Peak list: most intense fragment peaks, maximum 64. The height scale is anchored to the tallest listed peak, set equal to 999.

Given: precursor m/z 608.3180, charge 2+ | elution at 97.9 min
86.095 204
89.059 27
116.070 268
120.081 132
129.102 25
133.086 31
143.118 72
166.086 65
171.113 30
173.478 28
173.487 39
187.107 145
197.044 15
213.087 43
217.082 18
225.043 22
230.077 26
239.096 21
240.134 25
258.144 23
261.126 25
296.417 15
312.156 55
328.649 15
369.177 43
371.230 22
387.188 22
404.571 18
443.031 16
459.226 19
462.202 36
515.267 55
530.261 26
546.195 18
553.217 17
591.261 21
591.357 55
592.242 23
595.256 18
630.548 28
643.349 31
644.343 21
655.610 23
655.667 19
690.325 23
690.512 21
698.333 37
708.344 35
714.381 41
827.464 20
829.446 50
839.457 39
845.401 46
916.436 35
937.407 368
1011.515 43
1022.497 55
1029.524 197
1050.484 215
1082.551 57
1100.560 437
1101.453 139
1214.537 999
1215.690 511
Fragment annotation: y1 (116.07), y2 (187.11), y4 (371.23), y8 (829.45), b2 (171.11), b3 (258.14), b4 (387.19), b7 (698.33), b8 (845.40), b9 (916.44), b10 (1029.52), b11 (1100.56), y7-H2O (714.38), b3-H2O (240.13), b4-H2O (369.18), b10-H2O (1011.52), b11-H2O (1082.55), a2 (143.12), internal-PDV (312.16), internal-PDVF (459.23), internal-PDVFA (530.26), L/I immonium (86.10), F immonium (120.08)
Rank 1: GLSEPDVFAIAP, probability 99%
Formula: C56H86N12O18
Theoretical neutral mass: 1214.6183 Da
Error: +2.6 ppm
Explained intensity: 39%
Bond coverage: 8 of 11
Taxon: Homo sapiens
Precursor neutral mass: 1214.621 Da

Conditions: In terms of species, the sample is from Homo sapiens. The sample: run type: fraction series; strain: SK-N-MC expressing HLA-A*02:01; material: cells; health: Ewing sarcoma; treatment: untreated; extract: HLA class I peptides (bb7.2 immunoprecipitation); fraction: 10. Note that the peptides were measured with no protease digestion. Source instrument: Orbitrap Fusion.